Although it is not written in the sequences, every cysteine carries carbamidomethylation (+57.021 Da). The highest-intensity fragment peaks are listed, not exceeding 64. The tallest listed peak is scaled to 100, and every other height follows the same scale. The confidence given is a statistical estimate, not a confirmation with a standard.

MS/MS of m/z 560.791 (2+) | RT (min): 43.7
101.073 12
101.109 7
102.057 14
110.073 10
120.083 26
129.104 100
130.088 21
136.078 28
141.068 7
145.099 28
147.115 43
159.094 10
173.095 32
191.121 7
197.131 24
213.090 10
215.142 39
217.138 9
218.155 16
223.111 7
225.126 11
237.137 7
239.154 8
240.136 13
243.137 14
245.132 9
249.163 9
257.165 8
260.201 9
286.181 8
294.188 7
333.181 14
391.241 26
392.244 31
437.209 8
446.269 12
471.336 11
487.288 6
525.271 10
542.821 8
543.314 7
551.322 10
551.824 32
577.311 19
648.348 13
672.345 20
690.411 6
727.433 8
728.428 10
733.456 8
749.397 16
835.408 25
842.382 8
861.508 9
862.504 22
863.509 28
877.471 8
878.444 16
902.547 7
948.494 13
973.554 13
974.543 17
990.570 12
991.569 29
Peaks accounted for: y1-H2O 129.104, y1 147.115, a2 215.142, y1-NH3 130.088, y5 577.311, y7 749.397, y2 218.155, y8 878.444, a1 102.057, b2 243.137, y3 333.181, y6 648.348, y4 446.269, b2-H2O 225.126, imm(K) 101.109
Potential peptides:
1. ELETAMLDAK, very likely
Elemental formula: C47H81N11O18S
Intensity explained: 34%
Neutral mass: 1119.567 Da
Residues whose order the peaks leave open: E1-L2
Looks chimeric with: TAIYFSYQK/2 at m/z 560.79, with b2 173.095, b3 286.181, y4 525.271, y5 672.345, y6 835.408, y7 948.494

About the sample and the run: Recorded for this sample: material: bacterial cells; medium: meat simulation medium; time: exponential growth phase. Cleaved with trypsin. Fragmentation by HCD; spectra measured on Q Exactive HF-X.